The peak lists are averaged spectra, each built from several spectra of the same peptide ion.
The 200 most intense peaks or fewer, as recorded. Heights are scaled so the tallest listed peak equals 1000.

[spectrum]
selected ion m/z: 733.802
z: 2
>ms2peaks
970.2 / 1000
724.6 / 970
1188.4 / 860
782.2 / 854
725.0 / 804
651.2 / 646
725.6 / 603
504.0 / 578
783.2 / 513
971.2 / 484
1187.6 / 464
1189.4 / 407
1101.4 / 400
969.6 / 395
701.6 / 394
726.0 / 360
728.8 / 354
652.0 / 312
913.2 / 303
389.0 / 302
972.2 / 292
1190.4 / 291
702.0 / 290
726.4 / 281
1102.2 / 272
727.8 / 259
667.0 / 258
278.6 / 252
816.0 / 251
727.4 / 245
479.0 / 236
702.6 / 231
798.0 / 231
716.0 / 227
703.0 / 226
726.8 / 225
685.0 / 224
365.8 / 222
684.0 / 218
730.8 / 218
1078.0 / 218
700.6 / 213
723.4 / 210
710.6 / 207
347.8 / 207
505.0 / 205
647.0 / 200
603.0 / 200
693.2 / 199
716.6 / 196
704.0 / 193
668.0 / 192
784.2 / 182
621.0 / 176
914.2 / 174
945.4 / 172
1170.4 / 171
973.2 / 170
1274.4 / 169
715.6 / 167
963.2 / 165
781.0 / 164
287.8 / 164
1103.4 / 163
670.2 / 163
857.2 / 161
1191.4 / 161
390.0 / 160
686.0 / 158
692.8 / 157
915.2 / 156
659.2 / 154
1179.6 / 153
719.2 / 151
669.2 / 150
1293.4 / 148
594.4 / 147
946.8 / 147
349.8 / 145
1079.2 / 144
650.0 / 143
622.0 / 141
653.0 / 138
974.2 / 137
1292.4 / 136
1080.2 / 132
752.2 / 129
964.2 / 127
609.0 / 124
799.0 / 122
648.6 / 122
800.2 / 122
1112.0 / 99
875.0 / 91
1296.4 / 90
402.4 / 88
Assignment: MM(+15.99)SMGMMFDTIR (fair); or M(+15.99)MSMGMMFDTIR (speculative)
Peaks accounted for (first sequence): y3 (389.0); y4 (504.0); y5 (651.2); y6 (782.2); y7 (913.2); y8 (970.2); y9 (1101.4); y10 (1188.4); b3 (365.8); b6 (685.0); b7 (816.0); b8 (963.2); b11 (1292.4); b3-H2O (347.8); b4-H2O (479.0); b6-H2O (667.0); b7-H2O (798.0); parent-H2O++ (724.6); y4 isotope (505.0); y6 isotope (783.2); b7-H2O isotope (799.0); y7 isotope (914.2); b8 isotope (964.2); y8 isotope (971.2); y10 isotope (1189.4)

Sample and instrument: Sample from Danio rerio. Ion dissociation was performed by CID. Fragment masses are of low resolution, good to about 0.5 m/z.